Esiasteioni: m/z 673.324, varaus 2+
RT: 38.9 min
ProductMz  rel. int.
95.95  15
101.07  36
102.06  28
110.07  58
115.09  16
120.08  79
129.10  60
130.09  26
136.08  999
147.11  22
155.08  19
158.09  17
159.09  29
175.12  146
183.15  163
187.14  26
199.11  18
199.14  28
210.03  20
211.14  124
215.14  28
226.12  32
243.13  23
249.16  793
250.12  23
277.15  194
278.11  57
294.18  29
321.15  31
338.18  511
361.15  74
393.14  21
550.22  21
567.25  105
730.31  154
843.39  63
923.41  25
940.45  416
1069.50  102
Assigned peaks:
m/z 102.06: immonium E
m/z 136.08: immonium Y
m/z 158.09: y1-NH3
m/z 175.12: y1
m/z 183.15: internal PL-CO
m/z 211.14: internal PL
m/z 215.14: internal LE-CO
m/z 243.13: internal LE
m/z 249.16: a2
m/z 250.12: internal YN-CO
m/z 277.15: b2
m/z 278.11: internal YN
m/z 321.15: y2-NH3
m/z 338.18: y2
m/z 393.14: internal YND
m/z 550.22: y4-NH3
m/z 567.25: y4
m/z 730.31: y5
m/z 843.39: y6
m/z 923.41: y7-NH3
m/z 940.45: y7
m/z 1069.50: y8
Leading candidate: YLEPLYNDYR
How sure: 99%
Also possible: nothing close
Calculated monoisotopic mass: 1344.6350 Da; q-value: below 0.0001; Organism: Homo sapiens; Neutral mass: 1344.633 Da; Stretches of unproven order: Y1-L2, N7-D8

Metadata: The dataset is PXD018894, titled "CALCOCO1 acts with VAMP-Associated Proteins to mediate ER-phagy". Sample species: Homo sapiens. Conditions of this sample: strain: Flp-In T-REx HEK293; material: cell lysate; genotype: stable expression of EGFP-CALCOCO1; treatment: bait: EGFP-CALCOCO1; extract: GFP immunoprecipitate. The enzyme used for digestion was trypsin. Measured on Q Exactive (HCD).